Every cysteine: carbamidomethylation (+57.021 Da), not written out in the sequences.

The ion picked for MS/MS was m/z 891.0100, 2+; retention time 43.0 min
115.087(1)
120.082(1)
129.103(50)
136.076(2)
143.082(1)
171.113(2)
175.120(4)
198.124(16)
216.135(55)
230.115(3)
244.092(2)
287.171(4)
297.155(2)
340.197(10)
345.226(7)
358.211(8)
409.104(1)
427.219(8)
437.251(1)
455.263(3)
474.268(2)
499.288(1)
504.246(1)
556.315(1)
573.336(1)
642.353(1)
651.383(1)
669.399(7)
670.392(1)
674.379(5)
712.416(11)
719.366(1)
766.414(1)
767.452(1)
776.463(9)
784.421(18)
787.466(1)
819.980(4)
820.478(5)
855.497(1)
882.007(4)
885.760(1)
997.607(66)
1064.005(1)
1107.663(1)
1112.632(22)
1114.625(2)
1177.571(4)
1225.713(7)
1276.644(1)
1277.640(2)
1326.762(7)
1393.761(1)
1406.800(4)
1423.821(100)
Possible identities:
1. AASKPTLDPIITVEGLR (99%)
Molecular formula: C79H137N21O25; Monoisotopic mass: 1780.0094 Da; Taxon: Homo sapiens; Observed mass: 1780.005 Da
Labelled peaks: 175.120 -> y1; 345.226 -> y3; 474.268 -> y4; 573.336 -> y5; 674.379 -> y6; 787.466 -> y7; 997.607 -> y9; 1112.632 -> y10; 1225.713 -> y11; 1326.762 -> y12; 1423.821 -> y13; 712.416 -> y13++; 776.463 -> y14++; 819.980 -> y15++; 855.497 -> y16++; 143.082 -> b2; 230.115 -> b3; 358.211 -> b4; 455.263 -> b5; 556.315 -> b6; 669.399 -> b7; 784.421 -> b8; 1406.800 -> y13-NH3; 767.452 -> y14-H2O++; 340.197 -> b4-H2O; 437.251 -> b5-H2O; 651.383 -> b7-H2O; 766.414 -> b8-H2O; 115.087 -> a2; 882.007 -> precursor-H2O++; 171.113 -> int. GL; 198.124 -> int. SK-H2O; 216.135 -> int. SK; 287.171 -> int. ASK; 427.219 -> int. PTLD; 820.478 -> y15++ M+1

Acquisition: Sample species: Homo sapiens. The protein sample was treated with trypsin for digestion. Precursor fragmentation: HCD.